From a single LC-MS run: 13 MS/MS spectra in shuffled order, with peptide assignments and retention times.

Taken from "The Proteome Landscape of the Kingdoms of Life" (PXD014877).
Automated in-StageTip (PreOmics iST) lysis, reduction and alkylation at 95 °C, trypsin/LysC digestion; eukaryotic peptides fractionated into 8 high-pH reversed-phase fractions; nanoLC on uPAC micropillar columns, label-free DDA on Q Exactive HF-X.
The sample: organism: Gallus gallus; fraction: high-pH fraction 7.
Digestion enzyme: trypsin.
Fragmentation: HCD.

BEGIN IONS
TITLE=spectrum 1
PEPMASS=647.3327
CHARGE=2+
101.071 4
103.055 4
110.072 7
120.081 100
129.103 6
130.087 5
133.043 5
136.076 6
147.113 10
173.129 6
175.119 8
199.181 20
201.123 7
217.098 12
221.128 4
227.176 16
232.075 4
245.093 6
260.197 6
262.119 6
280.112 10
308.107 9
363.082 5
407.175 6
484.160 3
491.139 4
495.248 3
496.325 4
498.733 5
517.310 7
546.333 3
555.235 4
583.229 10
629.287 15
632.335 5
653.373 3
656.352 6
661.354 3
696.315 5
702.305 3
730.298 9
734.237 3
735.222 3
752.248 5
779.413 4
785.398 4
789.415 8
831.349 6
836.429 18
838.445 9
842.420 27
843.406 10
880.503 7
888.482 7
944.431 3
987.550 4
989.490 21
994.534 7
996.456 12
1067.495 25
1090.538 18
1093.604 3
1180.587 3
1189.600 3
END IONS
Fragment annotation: imm F (120.081) | imm C(cam) (133.043) | y(1) (175.119) | a(2) (199.181) | b(2) (227.176) | y(9)^2 (498.733) | y(5) (517.310) | y(6) (632.335) | y(7) (779.413) | y(8) (836.429) | y(9) (996.456) | y(10) (1067.495) | y(11) (1180.587)
Peptide candidates:
1. ILAC(cam)GFDSGVVR - very high, 99%
Eluted at 104.9 min

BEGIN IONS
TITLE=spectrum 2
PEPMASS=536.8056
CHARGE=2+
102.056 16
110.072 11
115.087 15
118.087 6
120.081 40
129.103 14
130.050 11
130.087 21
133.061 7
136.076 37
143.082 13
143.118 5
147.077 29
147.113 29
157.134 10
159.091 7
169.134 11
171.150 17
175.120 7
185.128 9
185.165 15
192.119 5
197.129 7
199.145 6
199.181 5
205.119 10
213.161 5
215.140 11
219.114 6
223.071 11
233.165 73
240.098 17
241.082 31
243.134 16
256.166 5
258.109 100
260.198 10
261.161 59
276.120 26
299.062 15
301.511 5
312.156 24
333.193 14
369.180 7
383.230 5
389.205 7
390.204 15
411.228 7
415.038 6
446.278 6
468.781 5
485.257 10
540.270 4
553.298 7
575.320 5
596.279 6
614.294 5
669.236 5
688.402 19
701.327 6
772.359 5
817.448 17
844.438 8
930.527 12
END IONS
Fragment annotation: imm E (102.056) | a(2) (115.087) | y(1)-H2O (129.103) | y(1)-NH3 (130.087) | b(2) (143.082) | y(1) (147.113) | imm W (159.091) | b(3) (256.166) | y(2) (333.193) | y(3) (446.278) | y(4) (575.320) | y(5) (688.402) | y(6) (817.448) | y(7) (930.527)
Peptide candidates:
1. AALELELWK - very high, 99%
Eluted at 152.9 min

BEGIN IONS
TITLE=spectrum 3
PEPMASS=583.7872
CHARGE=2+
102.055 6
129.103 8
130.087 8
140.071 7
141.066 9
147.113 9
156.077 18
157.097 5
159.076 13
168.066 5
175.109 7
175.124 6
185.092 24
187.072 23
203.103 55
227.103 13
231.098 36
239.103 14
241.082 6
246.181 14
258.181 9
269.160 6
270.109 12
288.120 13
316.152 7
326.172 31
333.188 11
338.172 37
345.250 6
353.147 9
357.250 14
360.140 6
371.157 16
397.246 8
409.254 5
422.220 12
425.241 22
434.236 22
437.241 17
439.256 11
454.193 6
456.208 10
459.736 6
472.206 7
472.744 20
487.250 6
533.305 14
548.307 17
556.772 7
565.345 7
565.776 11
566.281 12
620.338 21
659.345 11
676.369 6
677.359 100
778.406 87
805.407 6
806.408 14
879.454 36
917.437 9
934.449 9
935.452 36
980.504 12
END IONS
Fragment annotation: a(2) (159.076) | b(2) (187.072) | b(3)-H2O (270.109) | b(3) (288.120) | y(3) (333.188) | b(4)-H2O (371.157) | y(4) (434.236) | b(5)-H2O (472.206) | y(5) (533.305) | y(6) (620.338) | y(7)-H2O (659.345) | y(7) (677.359) | y(8) (778.406) | y(9) (879.454) | y(10) (980.504)
Peptide candidates:
1. ADTTTGSVTGTR - very high, 99%
Eluted at 27.9 min

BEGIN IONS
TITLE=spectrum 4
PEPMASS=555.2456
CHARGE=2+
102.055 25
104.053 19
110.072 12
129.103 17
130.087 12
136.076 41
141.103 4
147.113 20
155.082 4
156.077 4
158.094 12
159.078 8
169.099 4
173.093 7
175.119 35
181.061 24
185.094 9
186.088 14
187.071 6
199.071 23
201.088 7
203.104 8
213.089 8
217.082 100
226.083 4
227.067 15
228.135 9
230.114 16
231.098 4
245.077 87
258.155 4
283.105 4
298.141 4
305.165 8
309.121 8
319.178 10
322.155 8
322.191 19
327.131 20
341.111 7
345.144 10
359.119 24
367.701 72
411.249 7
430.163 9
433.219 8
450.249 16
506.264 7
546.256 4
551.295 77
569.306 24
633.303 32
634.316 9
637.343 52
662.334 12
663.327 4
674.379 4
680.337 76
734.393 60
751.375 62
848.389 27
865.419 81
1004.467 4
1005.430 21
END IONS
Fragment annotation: imm E (102.055) | y(1)-NH3 (158.094) | internal AE-CO (173.093) | y(1) (175.119) | internal NA (186.088) | internal AE (201.088) | internal ET-CO (203.104) | internal ET-H2O (213.089) | a(2) (217.082) | b(2)-H2O (227.067) | internal TQ (230.114) | internal ET (231.098) | b(2) (245.077) | y(2)-NH3 (305.165) | y(2) (322.191) | b(3)-H2O (341.111) | b(3) (359.119) | y(3) (450.249) | y(4) (551.295) | y(5) (680.337) | y(6) (751.375) | y(7)-NH3 (848.389) | y(7) (865.419)
Peptide candidates:
1. DENAETQFR - very high, 99%
Eluted at 42.8 min

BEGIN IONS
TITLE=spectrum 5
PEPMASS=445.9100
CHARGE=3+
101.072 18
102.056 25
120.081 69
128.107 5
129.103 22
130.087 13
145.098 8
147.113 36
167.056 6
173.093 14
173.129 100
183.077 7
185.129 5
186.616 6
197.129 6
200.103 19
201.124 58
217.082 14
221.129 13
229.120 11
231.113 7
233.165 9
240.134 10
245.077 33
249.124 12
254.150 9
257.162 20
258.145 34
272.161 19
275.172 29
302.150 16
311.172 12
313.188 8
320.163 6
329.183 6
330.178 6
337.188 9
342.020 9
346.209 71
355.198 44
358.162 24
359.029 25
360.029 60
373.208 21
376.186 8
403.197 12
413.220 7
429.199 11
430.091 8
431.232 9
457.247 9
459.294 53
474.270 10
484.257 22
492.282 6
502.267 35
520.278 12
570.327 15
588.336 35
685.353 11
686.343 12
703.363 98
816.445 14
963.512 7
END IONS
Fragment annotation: imm Q (101.072) | imm E (102.056) | imm F (120.081) | y(1)-H2O (129.103) | y(1)-NH3 (130.087) | internal AT-CO (145.098) | y(1) (147.113) | internal AT (173.093) | a(2) (173.129) | internal LA (185.129) | internal AQ (200.103) | b(2) (201.124) | internal DE-CO (217.082) | internal TF-CO (221.129) | internal LD (229.120) | internal TF-H2O (231.113) | internal DE (245.077) | internal TF (249.124) | b(3)-H2O (254.150) | y(2)-H2O (257.162) | y(2)-NH3 (258.145) | b(3) (272.161) | y(2) (275.172) | internal ATF-H2O (302.150) | internal LAQ (313.188) | internal ATF (320.163) | y(3)-NH3 (329.183) | y(3) (346.209) | b(4)-H2O (355.198) | internal LDE (358.162) | b(4) (373.208) | internal FLD (376.186) | internal DELA (429.199) | y(4) (459.294) | a(5) (492.282) | b(5)-H2O (502.267) | b(5) (520.278) | y(5)-H2O (570.327) | y(5) (588.336) | y(6)-H2O (685.353) | y(6)-NH3 (686.343) | y(6) (703.363) | y(7) (816.445) | y(8) (963.512)
Peptide candidates:
1. TVATFLDELAQK - very high, 99%
Eluted at 162.9 min

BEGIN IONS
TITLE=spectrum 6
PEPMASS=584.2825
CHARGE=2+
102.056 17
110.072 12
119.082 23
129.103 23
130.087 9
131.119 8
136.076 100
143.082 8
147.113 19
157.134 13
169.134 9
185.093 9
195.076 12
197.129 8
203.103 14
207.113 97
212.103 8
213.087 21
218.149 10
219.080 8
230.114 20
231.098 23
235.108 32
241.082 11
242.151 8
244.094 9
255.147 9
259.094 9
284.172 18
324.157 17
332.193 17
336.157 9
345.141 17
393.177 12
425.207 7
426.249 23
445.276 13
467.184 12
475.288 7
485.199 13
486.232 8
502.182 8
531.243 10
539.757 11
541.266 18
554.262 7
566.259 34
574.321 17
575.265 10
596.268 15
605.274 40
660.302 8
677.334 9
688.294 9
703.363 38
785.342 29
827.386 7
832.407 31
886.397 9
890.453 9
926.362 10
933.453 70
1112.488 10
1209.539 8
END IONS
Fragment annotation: imm E (102.056) | y(1)-H2O (129.103) | y(1)-NH3 (130.087) | imm Y (136.076) | y(1) (147.113) | internal TE-CO (203.103) | a(2) (207.113) | internal TE-H2O (213.087) | y(2) (218.149) | internal TE (231.098) | b(2) (235.108) | internal EE-H2O (241.082) | internal EE (259.094) | y(3) (332.193) | b(3) (336.157) | y(4) (445.276) | y(9)-H2O^2 (539.757) | y(5) (574.321) | y(6) (703.363) | y(7) (832.407) | y(8) (933.453)
Peptide candidates:
1. AYTEEELNAK - very high, 99%
Likely also present: TQDPVPPETPSDSDHK [z=3] - b(2) (230.114) | y(2) (284.172) | b(3) (345.141) | y(4) (486.232) | b(5) (541.266) | y(6) (688.294) | y(7) (785.342) | y(8) (886.397) | y(10) (1112.488) | y(11) (1209.539)
Eluted at 48.9 min

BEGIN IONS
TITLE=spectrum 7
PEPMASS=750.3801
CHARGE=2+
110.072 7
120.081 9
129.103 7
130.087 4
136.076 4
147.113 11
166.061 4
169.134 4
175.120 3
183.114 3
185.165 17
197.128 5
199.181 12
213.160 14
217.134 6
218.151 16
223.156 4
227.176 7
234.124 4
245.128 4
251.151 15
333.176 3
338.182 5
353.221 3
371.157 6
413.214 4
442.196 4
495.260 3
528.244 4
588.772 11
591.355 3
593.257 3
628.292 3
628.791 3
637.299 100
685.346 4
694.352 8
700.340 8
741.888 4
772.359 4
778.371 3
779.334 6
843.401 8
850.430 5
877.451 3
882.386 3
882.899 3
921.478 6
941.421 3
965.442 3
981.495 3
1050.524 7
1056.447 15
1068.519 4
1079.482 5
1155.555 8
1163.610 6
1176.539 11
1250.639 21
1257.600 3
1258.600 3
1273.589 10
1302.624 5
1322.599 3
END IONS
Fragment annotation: y(1)-H2O (129.103) | y(1)-NH3 (130.087) | y(1) (147.113) | a(2) (199.181) | y(2) (218.151) | b(2) (227.176) | y(3) (333.176) | internal PPNSV (495.260) | y(10)^2 (588.772) | y(5) (593.257) | y(11)-H2O^2 (628.292) | y(11)-NH3^2 (628.791) | y(11)^2 (637.299) | y(6) (779.334) | y(8) (965.442) | y(9) (1079.482) | y(10) (1176.539) | y(11) (1273.589)
Peptide candidates:
1. ILPPNSVWMEDAK - very high, 99%
Likely also present: LHSLEAAFSELQR [z=2] - y(1) (175.120) | b(2) (251.151) | b(3) (338.182) | y(8) (921.478) | y(9) (1050.524) | y(10) (1163.610) | y(11) (1250.639)
Eluted at 122.7 min

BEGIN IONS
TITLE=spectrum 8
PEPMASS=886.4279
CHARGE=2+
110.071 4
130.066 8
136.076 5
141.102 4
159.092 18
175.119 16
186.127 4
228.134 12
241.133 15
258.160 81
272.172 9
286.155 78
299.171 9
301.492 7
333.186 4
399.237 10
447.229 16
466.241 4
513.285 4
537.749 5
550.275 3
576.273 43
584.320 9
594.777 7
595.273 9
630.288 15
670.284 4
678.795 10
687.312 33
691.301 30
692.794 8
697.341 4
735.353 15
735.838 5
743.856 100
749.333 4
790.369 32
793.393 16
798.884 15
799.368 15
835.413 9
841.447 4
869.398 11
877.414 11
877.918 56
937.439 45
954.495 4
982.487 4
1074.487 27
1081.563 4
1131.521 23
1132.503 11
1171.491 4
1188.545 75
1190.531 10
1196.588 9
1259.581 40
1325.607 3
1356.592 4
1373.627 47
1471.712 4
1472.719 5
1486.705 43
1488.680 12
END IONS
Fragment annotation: imm H (110.071) | imm W (159.092) | y(1) (175.119) | internal LN (228.134) | a(2) (258.160) | b(2) (286.155) | internal LNA (299.171) | y(3) (333.186) | b(3) (399.237) | y(4) (447.229) | b(4) (513.285) | y(9)^2 (537.749) | y(5) (576.273) | b(5) (584.320) | y(11)^2 (594.777) | y(11)^2 13C (595.273) | y(12)^2 (630.288) | y(13)-NH3^2 (678.795) | y(13)^2 (687.312) | y(6) (691.301) | y(14)-NH3^2 (735.353) | y(14)^2 (743.856) | y(7) (790.369) | y(15)^2 (793.393) | b(15)^2 (799.368) | b(8) (835.413) | prec-H2O^2 (877.414) | prec-NH3^2 (877.918) | y(8) (937.439) | a(9) (954.495) | b(9) (982.487) | y(9) (1074.487) | b(10) (1081.563) | y(10) (1131.521) | y(11)-NH3 (1171.491) | y(11) (1188.545) | b(11) (1196.588) | y(12) (1259.581) | b(12) (1325.607) | y(13)-NH3 (1356.592) | y(13) (1373.627) | y(14) (1486.705)
Peptide candidates:
1. WVLNAGGHFVDENGTR - very high, 99%
Eluted at 107.5 min

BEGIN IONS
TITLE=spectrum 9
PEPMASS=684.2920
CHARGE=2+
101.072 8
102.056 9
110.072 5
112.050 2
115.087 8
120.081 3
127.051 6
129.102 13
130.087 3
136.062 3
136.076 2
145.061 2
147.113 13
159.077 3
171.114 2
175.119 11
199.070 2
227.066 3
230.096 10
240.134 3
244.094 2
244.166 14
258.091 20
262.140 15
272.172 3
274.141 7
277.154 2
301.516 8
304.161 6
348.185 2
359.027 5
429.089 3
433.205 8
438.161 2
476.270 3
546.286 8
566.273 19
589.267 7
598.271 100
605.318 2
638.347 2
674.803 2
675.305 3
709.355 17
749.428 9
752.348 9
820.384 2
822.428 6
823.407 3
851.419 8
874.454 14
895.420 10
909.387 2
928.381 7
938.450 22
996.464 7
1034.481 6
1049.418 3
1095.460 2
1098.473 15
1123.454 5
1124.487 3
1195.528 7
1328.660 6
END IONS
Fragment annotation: imm E (102.056) | y(1)-H2O (129.102) | y(1)-NH3 (130.087) | a(2) (145.061) | y(1) (147.113) | y(2) (262.140) | y(4) (476.270) | y(10)-CH4SO^2 (566.273) | y(10)-H2O^2 (589.267) | y(10)^2 (598.271) | y(5) (605.318) | y(6) (752.348) | y(7) (851.419) | y(8)-CH4SO (874.454) | y(8) (938.450) | y(9)-CH4SO (1034.481) | y(9) (1098.473) | y(10) (1195.528)
Peptide candidates:
1. GDPC(cam)SVM(ox)ETIDK - very high, 99%
Eluted at 59.2 min

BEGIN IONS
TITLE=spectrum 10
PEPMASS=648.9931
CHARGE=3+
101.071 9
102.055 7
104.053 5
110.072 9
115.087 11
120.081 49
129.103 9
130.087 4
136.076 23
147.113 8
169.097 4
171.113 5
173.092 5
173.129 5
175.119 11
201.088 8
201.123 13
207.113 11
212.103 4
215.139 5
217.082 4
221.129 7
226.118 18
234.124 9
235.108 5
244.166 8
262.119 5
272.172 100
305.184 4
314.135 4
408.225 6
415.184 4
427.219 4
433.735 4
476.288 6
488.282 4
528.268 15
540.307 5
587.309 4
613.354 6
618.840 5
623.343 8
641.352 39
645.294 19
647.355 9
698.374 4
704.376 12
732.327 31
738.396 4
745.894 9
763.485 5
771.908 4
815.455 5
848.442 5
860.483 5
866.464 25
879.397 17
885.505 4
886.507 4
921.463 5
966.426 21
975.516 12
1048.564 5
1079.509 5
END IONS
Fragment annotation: imm Q (101.071) | imm F (120.081) | a(2) (171.113) | internal IS-CO (173.129) | y(1) (175.119) | internal IS (201.123) | internal SF-CO (207.113) | internal TD (217.082) | internal PQ (226.118) | internal SF (235.108) | y(2) (272.172) | internal PTD (314.135) | b(4) (415.184) | internal PTDI (427.219) | b(5) (528.268) | internal PTDIL (540.307) | a(6) (613.354) | b(6)-H2O (623.343) | b(6) (641.352) | y(6) (645.294) | y(7) (732.327) | b(7) (738.396) | b(8) (866.464) | y(8) (879.397) | y(9) (966.426) | b(10)-H2O (1048.564) | y(10) (1079.509)
Peptide candidates:
1. TPTDILPQISFSGSNDPR - very high, 98%
Eluted at 153.0 min

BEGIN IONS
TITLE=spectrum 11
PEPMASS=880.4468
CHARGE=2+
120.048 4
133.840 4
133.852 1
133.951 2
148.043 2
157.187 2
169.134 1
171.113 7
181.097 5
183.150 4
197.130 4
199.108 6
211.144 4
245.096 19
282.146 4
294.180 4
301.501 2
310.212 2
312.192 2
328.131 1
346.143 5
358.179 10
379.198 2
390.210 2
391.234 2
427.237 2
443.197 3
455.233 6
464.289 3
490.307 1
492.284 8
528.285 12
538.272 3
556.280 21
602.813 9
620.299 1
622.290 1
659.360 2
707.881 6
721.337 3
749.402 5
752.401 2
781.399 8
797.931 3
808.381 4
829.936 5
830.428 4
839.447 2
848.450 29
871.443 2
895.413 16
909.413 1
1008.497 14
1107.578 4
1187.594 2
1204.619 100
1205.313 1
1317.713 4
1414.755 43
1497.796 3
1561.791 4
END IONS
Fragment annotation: internal PV-CO (169.134) | a(2) (171.113) | b(2)-H2O (181.097) | internal PL-CO (183.150) | internal PV (197.130) | b(2) (199.108) | internal PL (211.144) | internal PM(ox) (245.096) | b(3)-CH4SO (282.146) | internal LPV (310.212) | b(3)-H2O (328.131) | b(3) (346.143) | internal M(ox)PL (358.179) | b(4)-CH4SO (379.198) | y(3) (390.210) | b(4) (443.197) | internal PM(ox)PL (455.233) | b(5)-CH4SO (492.284) | a(5) (528.285) | b(5)-H2O (538.272) | b(5) (556.280) | y(11)^2 (602.813) | y(5) (620.299) | y(12)^2 (659.360) | y(13)^2 (707.881) | y(14)-CH4SO^2 (749.402) | b(7) (752.401) | y(14)^2 (781.399) | y(7) (808.381) | prec-CH4SO^2 (848.450) | prec-H2O^2 (871.443) | y(8) (895.413) | y(9) (1008.497) | y(11)-NH3 (1187.594) | y(11) (1204.619) | y(12) (1317.713) | y(13) (1414.755) | y(14)-CH4SO (1497.796) | y(14) (1561.791)
Peptide candidates:
1. TPM(ox)PLPVISSTTENTR - very high, 99%
Eluted at 106.7 min

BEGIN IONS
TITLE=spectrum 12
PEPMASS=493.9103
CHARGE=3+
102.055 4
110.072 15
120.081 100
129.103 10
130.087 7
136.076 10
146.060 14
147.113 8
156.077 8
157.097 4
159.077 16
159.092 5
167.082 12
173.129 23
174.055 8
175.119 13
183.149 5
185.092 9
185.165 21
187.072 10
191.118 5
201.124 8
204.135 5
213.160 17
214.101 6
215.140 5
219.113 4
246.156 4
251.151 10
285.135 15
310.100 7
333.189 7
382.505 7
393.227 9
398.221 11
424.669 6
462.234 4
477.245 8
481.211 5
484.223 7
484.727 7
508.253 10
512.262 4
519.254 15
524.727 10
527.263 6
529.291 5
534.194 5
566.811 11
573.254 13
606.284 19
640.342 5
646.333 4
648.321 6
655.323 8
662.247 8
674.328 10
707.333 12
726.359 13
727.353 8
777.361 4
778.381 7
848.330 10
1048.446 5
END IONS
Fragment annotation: imm E (102.055) | imm H (110.072) | imm F (120.081) | y(1) (175.119) | y(2) (246.156) | b(2) (251.151) | y(3) (333.189) | b(3) (398.221) | y(4) (462.234) | y(5) (519.254) | b(4) (527.263) | y(6) (606.284) | a(5) (646.333) | b(5) (674.328) | y(7) (707.333)
Peptide candidates:
1. LHFEFVTSGESAR - very high, 99%
Eluted at 106.1 min

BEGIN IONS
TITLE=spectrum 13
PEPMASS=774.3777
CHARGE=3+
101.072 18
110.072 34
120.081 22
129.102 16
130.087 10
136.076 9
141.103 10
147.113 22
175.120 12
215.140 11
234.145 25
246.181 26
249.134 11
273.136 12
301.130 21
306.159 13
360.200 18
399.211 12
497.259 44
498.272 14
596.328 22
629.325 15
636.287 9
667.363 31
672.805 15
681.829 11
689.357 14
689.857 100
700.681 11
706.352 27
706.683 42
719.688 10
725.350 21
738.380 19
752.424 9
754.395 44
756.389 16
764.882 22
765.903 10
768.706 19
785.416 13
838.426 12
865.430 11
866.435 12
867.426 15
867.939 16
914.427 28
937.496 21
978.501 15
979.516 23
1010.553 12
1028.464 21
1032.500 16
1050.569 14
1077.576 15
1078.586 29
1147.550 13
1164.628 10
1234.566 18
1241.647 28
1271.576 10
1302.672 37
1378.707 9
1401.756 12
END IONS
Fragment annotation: imm Q (101.072) | imm H (110.072) | imm F (120.081) | y(1) (175.120) | y(4)^2 (249.134) | y(3) (360.200) | y(4) (497.259) | y(5) (596.328) | y(11)^2 (636.287) | y(6) (667.363) | y(19)^3 (706.352) | y(19)^3 13C (706.683) | b(7) (725.350) | y(7) (754.395) | prec-NH3^3 (768.706) | b(8) (838.426) | y(15)^2 (867.426) | y(8) (914.427) | b(9) (937.496) | y(9) (1028.464) | b(10) (1050.569) | b(11) (1164.628) | y(11) (1271.576)
Peptide candidates:
1. FGPGTQHLVLNENC(cam)SAVHNAR - very high, 99%
Eluted at 84.2 min